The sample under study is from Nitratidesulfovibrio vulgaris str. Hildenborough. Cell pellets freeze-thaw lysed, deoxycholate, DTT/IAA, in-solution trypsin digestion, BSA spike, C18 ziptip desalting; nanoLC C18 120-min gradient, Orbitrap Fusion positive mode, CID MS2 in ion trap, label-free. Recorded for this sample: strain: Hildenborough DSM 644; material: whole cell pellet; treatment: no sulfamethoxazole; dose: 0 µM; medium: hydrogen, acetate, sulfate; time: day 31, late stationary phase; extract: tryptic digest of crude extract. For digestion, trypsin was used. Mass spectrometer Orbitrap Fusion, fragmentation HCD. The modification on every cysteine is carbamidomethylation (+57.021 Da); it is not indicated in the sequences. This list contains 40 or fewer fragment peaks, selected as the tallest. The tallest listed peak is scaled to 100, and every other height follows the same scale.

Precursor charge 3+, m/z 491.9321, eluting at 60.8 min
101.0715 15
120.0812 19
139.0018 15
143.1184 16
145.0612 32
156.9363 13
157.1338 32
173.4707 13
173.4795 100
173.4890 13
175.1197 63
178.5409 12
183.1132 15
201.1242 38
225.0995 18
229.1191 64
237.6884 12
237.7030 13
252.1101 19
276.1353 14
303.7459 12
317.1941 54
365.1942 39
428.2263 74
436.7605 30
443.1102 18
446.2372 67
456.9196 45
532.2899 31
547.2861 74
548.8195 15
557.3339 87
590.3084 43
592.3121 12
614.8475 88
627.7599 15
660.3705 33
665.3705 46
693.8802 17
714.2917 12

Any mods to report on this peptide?
No.

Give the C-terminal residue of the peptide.
Arginine, R.

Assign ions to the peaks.
y1+ (175.1197), y4+ (532.2899), y7++ (436.7605), y9++ (557.3339), y10++ (614.8475), y11++ (665.3705), y12++ (693.8802), b2+ (145.0612), y9-NH3++ (548.8195), immonium Q (101.0715)

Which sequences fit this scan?
SGTDQLAIRPYPR [99%]

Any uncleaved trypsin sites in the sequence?
None were missed.

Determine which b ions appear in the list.
b2.

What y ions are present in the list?
y1, y4, y7, y9, y10, y11 and y12.

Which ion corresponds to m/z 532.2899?
The signal at m/z 532.2899 is annotated y4+: the last 4 residues (PYPR), charge 1+.